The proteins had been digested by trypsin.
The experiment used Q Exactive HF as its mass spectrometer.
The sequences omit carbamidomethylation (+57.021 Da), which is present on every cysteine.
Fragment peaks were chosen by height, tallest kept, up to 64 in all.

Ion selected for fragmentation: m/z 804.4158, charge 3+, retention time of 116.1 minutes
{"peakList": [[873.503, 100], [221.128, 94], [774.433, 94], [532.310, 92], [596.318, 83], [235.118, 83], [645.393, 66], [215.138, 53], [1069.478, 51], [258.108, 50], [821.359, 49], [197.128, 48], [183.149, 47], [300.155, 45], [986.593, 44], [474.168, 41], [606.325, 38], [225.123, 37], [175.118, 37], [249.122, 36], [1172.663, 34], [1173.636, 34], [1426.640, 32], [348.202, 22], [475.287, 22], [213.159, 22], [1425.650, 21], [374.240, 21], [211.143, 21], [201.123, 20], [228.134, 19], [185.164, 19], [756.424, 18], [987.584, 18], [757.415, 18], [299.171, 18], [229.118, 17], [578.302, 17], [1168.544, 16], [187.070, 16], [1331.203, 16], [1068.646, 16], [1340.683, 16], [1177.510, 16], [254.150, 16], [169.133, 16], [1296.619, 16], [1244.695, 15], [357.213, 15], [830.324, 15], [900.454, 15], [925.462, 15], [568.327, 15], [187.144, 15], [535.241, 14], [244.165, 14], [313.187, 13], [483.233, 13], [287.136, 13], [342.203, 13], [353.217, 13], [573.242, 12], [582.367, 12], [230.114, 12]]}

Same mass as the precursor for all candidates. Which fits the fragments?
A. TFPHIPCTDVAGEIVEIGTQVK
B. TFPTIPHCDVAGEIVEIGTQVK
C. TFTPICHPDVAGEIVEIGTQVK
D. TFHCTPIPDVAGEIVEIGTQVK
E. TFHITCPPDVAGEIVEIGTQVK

A, namely TFPHIPCTDVAGEIVEIGTQVK. Totals of matched b and y ions: 16 for A, 14 for B, 14 for C, 14 for D and 14 for E.

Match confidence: near certain
Ions assigned: 183.15 (internal-IP-CO) | 185.16 (internal-IV-CO) | 187.07 (internal-GE) | 201.12 (internal-VE-CO) | 211.14 (internal-IP) | 213.16 (internal-IV) | 221.13 (a2) | 228.13 (internal-QV) | 229.12 (internal-VE) | 230.11 (internal-TQ) | 235.12 (internal-PH) | 249.12 (b2) | 258.11 (internal-AGE) | 287.14 (internal-GTQ) | 300.16 (internal-GEI) | 342.20 (internal-EIV) | 348.20 (internal-PHI) | 357.21 (y3-NH3) | 374.24 (y3) | 474.17 (internal-PCTD) | 475.29 (y4) | 483.23 (b4) | 532.31 (y5) | 535.24 (b9^2) | 568.33 (a5) | 578.30 (b5-H2O) | 596.32 (b5) | 645.39 (y6) | 756.42 (y7-H2O) | 757.42 (y7-NH3) | 774.43 (y7) | 873.50 (y8) | 986.59 (y9) | 1069.48 (b9) | 1168.54 (b10) | 1172.66 (y11) | 1296.62 (b12) | 1425.65 (b13)